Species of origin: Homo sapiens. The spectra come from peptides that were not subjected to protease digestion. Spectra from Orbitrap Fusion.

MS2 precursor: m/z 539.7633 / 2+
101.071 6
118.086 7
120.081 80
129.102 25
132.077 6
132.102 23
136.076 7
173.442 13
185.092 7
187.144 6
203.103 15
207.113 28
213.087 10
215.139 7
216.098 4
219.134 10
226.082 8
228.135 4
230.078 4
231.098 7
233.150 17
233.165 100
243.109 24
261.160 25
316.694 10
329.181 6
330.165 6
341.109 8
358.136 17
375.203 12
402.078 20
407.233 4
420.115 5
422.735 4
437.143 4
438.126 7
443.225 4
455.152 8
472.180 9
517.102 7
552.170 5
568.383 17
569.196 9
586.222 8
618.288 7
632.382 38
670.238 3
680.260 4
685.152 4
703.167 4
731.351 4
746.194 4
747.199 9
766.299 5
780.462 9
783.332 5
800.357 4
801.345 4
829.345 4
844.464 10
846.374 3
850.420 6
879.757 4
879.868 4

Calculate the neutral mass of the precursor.
It comes to 1077.512 Da, via (m/z − 1.00728) × 2.

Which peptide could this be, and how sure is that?
FINQDNNTL - firm, 99%

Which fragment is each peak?
- Imm-Q, 101.071
- Imm-F, 120.081
- y1, 132.102
- y2-H2O, 215.139
- int(NT), 216.098
- int(IN), 228.135
- int(DN), 230.078
- y2, 233.150
- a2, 233.165
- int(NQ), 243.109
- b2, 261.160
- y3-H2O, 329.181
- y3-NH3, 330.165
- int(NQD), 358.136
- b3, 375.203
- y4-H2O, 443.225
- int(NQDN), 472.180
- b5, 618.288
- y7-H2O, 800.357
- y7-NH3, 801.345
- b7-NH3, 829.345
- b7, 846.374

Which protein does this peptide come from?
Folliculin-interacting protein 1 (FNIP1, Q8TF40), residues 184 to 192.